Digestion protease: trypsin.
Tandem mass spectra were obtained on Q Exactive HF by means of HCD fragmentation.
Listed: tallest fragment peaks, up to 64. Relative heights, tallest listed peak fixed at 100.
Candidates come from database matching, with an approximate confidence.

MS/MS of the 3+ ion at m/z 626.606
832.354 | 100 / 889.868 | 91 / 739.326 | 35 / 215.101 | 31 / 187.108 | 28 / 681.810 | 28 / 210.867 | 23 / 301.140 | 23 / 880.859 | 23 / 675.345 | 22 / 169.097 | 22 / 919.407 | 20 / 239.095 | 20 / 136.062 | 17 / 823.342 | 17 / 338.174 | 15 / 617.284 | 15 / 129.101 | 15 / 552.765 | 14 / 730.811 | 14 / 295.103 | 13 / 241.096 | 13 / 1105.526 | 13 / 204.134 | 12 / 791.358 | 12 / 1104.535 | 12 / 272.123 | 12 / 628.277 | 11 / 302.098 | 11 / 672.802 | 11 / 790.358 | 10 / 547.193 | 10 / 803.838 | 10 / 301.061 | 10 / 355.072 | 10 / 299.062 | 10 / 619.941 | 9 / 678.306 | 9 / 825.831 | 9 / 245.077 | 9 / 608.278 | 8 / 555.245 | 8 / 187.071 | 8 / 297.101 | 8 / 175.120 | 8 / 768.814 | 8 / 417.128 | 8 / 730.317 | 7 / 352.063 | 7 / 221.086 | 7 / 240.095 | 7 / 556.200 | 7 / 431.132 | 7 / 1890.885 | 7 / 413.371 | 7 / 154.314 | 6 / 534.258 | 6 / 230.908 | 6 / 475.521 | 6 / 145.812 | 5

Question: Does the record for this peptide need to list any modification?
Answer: No modifications to list.

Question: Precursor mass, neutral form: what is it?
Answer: 1876.796 Da, from (m/z − 1.00728) × 3.

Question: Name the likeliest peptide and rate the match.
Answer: VDGEDEEGKEDGREEGK, 99%

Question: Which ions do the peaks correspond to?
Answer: y2 = 204.134, y6 = 675.345, y6++ = 338.174, y7 = 790.358, y8 = 919.407, y10 = 1104.535, y10++ = 552.765, y11++ = 617.284, y12++ = 681.810, y13++ = 739.326, y14++ = 803.838, y15++ = 832.354, y16++ = 889.868, b2 = 215.101, b3 = 272.123, y1-H2O = 129.101, y11-H2O++ = 608.278, y12-H2O++ = 672.802, y13-H2O++ = 730.317, y13-NH3++ = 730.811, y15-H2O++ = 823.342, y16-H2O++ = 880.859, a2 = 187.108, int. GE = 187.071, int. ED = 245.077, int. DGE = 302.098, int. DGED = 417.128

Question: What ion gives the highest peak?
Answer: Peak m/z 832.354 -> y15++: the last 15 residues (GEDEEGKEDGREEGK), charge 2+.